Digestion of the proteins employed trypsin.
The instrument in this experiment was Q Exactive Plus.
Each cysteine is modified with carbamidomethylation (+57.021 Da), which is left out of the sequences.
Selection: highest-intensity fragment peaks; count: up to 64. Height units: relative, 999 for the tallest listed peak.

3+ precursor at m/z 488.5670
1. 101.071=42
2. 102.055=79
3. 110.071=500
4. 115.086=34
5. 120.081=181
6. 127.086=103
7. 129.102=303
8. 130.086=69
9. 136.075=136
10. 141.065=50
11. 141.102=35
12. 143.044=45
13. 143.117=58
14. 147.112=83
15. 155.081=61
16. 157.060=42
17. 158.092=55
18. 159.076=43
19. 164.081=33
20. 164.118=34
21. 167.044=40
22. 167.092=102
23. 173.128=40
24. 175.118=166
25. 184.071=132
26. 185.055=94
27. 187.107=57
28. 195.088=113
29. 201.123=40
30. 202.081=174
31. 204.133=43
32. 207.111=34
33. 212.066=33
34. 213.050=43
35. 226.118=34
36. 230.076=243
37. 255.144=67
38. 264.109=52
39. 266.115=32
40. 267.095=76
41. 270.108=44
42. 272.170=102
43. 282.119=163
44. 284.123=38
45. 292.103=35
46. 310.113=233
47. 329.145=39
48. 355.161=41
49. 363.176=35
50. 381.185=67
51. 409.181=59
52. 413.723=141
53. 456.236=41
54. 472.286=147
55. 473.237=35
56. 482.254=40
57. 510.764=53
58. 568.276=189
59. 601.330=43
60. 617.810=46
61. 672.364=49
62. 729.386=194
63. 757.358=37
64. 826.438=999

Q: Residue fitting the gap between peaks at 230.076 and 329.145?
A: gap=99.069; residue=valine (V); residue mass=99.068

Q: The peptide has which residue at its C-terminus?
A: Arginine, symbol R.

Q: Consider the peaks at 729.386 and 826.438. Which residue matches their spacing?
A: The two peaks differ by 97.052; this matches proline (P), residue mass 97.053.

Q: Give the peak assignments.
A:
mz,ion
826.438,y_8
110.071,imm(H)
230.076,b_2
310.113,internal N[Deamidated]GH
729.386,y_7
568.276,y_11++
202.081,a_2
175.118,y_1
472.286,y_4
413.723,y_8++
195.088,internal GH
127.086,internal PG-CO
167.092,internal GH-CO
272.170,y_2
102.055,imm(E)
255.144,y_2-NH3
155.081,internal PG
409.181,internal VN[Deamidated]GH
158.092,y_1-NH3
510.764,y_10++
672.364,y_6
617.810,y_12++
601.330,y_5
213.050,b_2-NH3
355.161,internal PGAE
482.254,y_9++
201.123,internal SL
173.128,internal SL-CO
329.145,b_3
363.176,internal HPGA
226.118,internal PGA
212.066,b_2-H2O

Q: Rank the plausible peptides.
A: {"NDVN[Deamidated]GHPGAESLPR": "very strong, 99%"}

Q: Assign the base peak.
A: m/z 826.438 is y_8: the last 8 residues (PGAESLPR), charge 1+.

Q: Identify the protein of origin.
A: Coatomer subunit alpha (PHATRDRAFT_21929, B7G4Z7), residues 1034 to 1047.

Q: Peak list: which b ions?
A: b2 and b3.

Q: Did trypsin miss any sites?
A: Count: 0.